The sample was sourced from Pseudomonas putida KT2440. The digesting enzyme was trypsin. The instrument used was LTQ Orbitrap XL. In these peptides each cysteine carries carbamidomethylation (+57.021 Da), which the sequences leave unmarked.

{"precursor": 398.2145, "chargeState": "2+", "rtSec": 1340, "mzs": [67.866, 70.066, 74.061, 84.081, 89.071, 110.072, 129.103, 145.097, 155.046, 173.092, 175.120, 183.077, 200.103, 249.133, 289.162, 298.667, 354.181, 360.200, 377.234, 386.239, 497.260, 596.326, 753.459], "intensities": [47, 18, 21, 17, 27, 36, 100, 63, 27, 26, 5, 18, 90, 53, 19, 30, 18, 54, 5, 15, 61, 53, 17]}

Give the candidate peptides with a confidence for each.
AQVHAGGR
Probability: 99%

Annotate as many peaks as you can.
imm H = 110.07; y1 = 175.12; b2-17 = 183.08; b2 = 200.10; y5^2 = 249.13; y3 = 289.16; y6^2 = 298.67; y7-17^2 = 354.18; y4 = 360.20; y5 = 497.26; y6 = 596.33

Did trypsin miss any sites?
No.

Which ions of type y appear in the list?
y1, y3, y4, y5 and y6.

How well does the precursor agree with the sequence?
The deviation from the calculated m/z of 398.2146 is -0.4 ppm.

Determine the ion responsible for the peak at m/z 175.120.
The peak at m/z 175.120 belongs to y1, i.e. the last residue (R), charge 1+.